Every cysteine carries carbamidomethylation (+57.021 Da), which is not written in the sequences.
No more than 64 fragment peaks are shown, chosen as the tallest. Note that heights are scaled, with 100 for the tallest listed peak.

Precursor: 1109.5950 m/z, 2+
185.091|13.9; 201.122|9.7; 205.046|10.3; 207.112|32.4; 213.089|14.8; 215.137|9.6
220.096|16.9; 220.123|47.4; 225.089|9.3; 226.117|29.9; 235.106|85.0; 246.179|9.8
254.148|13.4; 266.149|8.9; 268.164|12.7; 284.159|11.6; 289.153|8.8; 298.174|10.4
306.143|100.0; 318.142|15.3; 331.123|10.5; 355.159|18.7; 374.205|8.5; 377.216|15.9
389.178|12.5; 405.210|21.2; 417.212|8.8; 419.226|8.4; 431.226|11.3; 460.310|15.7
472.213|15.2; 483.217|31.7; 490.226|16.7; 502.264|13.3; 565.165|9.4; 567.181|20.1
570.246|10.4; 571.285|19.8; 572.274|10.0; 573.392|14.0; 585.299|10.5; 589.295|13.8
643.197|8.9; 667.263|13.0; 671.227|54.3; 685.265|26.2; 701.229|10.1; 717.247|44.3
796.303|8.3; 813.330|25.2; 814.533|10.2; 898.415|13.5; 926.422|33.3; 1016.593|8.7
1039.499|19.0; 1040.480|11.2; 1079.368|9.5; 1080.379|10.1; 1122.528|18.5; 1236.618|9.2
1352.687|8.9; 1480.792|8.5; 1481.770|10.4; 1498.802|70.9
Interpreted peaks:
y2+ +VK	246.179
y4+ +TL	460.310
y5+ +L	573.392
y7+ +QI	814.533
y9+ +SD	1016.593
y13+	1498.802
b2+ +AY	235.106
b3+ +A	306.143
b4+ +V	405.210
y13-H2O+	1480.792
y13-NH3+	1481.770
b6-H2O+	589.295
a2+	207.112
a4+	377.216
internal-QSD	331.123
internal-PQE	355.159
internal-PQEQ	483.217
internal-PQEQS	570.246
Matches: {"AYAVTTLPQEQSDQILTLVK": "probable"}
Elemental formula: C99H164N24O33
Intensity explained: 40%
Bonds covered: 9 of 19
Protein: Protein SLA2 (SLA2, P33338)
Protein positions: 662-681
Order not shown by the fragments: A1-Y2, T5-L7, P8-Q11, S12-D13, Q14-I15, T17-L18, V19-K20

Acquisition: The sample was taken from Saccharomyces cerevisiae. Conditions of this sample: strain: BY4741; material: anti-HA immunoprecipitate of cell lysate; genotype: rub1 deletion expressing HA-tagged P. falciparum NEDD8; treatment: anti-HA immunoprecipitation; medium: YPD; extract: in-gel tryptic digest. Protease used: trypsin. Acquisition: HCD on Q Exactive HF.